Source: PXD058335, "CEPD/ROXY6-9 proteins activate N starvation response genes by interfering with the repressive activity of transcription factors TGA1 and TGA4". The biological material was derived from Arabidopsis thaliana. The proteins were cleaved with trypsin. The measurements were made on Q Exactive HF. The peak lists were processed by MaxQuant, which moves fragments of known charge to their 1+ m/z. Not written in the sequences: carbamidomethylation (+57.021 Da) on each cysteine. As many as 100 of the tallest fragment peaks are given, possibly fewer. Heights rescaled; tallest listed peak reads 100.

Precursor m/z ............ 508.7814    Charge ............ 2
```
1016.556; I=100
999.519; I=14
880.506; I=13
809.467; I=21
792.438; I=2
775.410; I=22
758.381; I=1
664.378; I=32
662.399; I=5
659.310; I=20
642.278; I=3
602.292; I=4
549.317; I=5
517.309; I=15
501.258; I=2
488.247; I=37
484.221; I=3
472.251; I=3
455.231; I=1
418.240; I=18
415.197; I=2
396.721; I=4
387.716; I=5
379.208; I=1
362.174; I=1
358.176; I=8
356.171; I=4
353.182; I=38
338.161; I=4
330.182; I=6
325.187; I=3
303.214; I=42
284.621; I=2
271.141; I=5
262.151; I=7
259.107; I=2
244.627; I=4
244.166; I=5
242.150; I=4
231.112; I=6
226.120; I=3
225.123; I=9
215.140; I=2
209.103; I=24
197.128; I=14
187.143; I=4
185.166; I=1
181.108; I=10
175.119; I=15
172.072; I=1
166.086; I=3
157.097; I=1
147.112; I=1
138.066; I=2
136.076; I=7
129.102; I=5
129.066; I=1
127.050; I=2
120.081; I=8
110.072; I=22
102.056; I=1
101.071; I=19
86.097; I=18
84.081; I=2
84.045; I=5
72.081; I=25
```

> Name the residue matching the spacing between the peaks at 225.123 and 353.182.
The gap equals 128.059 and corresponds to glutamine (Q), which has a residue mass of 128.059.

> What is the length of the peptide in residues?
8 residues.

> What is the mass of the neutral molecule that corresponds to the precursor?
(m/z − 1.00728) × 2 = 1015.548 Da.

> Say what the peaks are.
y1 (175.119) | y2 (303.214) | y3 (418.240) | y4 (517.309) | y5 (664.378) | y6 (792.438) | y6(2+) (396.721) | b2 (225.123) | b3 (353.182) | y6-NH3 (775.410) | y6-H2O(2+) (387.716) | a1 (84.045) | a2 (197.128) | a3 (325.187) | precursor (1016.556) | internal LQ (242.150) | internal FVD (362.174) | V immonium (72.081) | K-NH3 immonium (84.081) | L/I immonium (86.097) | Q immonium (101.071) | F immonium (120.081)

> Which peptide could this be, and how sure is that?
[Gln->pyro-Glu]-QLQFVDKR
Assignment confidence: 0.99
Close rivals: none found